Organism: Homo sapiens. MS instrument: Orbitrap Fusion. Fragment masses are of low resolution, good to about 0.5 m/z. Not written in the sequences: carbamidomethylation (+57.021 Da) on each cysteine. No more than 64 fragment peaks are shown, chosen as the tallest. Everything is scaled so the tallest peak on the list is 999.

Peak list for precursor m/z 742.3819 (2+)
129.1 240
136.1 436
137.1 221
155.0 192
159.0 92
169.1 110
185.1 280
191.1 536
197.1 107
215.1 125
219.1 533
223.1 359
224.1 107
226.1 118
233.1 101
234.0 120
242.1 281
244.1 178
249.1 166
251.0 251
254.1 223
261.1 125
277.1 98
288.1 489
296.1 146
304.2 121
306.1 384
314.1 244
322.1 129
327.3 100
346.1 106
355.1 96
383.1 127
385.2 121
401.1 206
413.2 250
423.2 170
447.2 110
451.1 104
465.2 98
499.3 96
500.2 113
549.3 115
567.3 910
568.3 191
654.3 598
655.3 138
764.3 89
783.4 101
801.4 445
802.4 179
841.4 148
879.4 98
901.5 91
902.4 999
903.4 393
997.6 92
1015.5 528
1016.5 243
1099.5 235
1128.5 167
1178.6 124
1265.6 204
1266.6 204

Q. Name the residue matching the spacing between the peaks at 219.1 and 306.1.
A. Gap of 87.0 observed, consistent with residue mass 87.0 for serine (S).

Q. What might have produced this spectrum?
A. FASYLTFSPSEVK(+8.01) (0.99)

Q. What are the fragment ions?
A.
902.4 y8
567.3 y5
654.3 y6
191.1 a2
219.1 b2
1015.5 y9
288.1 b3-H2O
801.4 y7
136.1 imm. Y
903.4 y8 isotope
306.1 b3
1016.5 y9 isotope
254.1 y2
1265.6 y11
1266.6 y11 isotope
155.0 y1
568.3 y5 isotope
802.4 y7 isotope
655.3 y6 isotope
383.1 y3
1178.6 y10
549.3 y5-H2O
451.1 b4-H2O
783.4 y7-H2O

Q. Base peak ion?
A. m/z 902.4: y8, the last 8 residues (TFSPSEVK), charge 1+.

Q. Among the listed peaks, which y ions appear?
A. y1, y2, y3, y5, y6, y7, y8, y9, y10 and y11.